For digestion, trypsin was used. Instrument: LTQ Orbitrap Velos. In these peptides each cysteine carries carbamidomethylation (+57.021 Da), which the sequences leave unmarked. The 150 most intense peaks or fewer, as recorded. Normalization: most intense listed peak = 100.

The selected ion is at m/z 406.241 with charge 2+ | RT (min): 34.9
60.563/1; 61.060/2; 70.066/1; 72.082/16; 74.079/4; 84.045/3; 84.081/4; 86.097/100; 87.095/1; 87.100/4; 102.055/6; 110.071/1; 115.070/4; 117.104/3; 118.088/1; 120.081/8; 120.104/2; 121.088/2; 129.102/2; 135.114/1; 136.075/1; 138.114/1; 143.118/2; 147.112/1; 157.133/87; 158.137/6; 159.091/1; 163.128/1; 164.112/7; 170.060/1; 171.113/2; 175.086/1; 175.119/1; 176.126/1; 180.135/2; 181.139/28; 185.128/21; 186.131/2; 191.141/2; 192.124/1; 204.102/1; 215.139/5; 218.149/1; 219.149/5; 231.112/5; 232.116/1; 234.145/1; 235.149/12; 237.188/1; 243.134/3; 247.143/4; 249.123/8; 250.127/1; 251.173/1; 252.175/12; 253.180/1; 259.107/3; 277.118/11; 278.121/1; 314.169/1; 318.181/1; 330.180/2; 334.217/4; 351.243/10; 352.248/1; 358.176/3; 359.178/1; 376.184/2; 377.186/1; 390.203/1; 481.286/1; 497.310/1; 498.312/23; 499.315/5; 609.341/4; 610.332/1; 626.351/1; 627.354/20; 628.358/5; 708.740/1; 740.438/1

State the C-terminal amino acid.
Arginine [R].

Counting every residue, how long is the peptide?
Its length is 7 residues.

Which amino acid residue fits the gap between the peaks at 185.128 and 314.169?
Subtraction gives 129.041, which matches the residue mass of glutamate (E) (129.043).

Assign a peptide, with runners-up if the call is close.
ALEFVAR(+6.02) (prob. 99%)

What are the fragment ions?
181.14 = y1; 252.18 = y2; 351.24 = y3; 498.31 = y4; 627.35 = y5; 740.44 = y6; 185.13 = b2; 314.17 = b3; 163.13 = y1-H2O; 164.11 = y1-NH3; 235.15 = y2-NH3; 334.22 = y3-NH3; 481.29 = y4-NH3; 609.34 = y5-H2O; 610.33 = y5-NH3; 157.13 = a2; 143.12 = int VA-CO; 171.11 = int VA; 215.14 = int LE-CO; 219.15 = int FV-CO; 243.13 = int LE; 247.14 = int FV; 249.12 = int EF-CO; 259.11 = int EF-H2O; 277.12 = int EF; 318.18 = int FVA; 358.18 = int EFV-H2O; 376.18 = int EFV; 390.20 = int LEF; 72.08 = Imm-V; 84.05 = Imm-E-H2O; 86.10 = Imm-L/I; 102.06 = Imm-E; 120.08 = Imm-F; 87.10 = Imm-L/I isotope; 158.14 = a2 isotope; 186.13 = b2 isotope; 250.13 = int EF-CO isotope; 253.18 = y2 isotope; 278.12 = int EF isotope; 352.25 = y3 isotope; 359.18 = int EFV-H2O isotope; 377.19 = int EFV isotope; 499.32 = y4 isotope; 628.36 = y5 isotope

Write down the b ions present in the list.
b2 and b3.

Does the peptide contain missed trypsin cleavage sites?
Missed cleavages: none.

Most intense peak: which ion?
It is Imm-L/I at m/z 86.097: the immonium ion of leucine or isoleucine.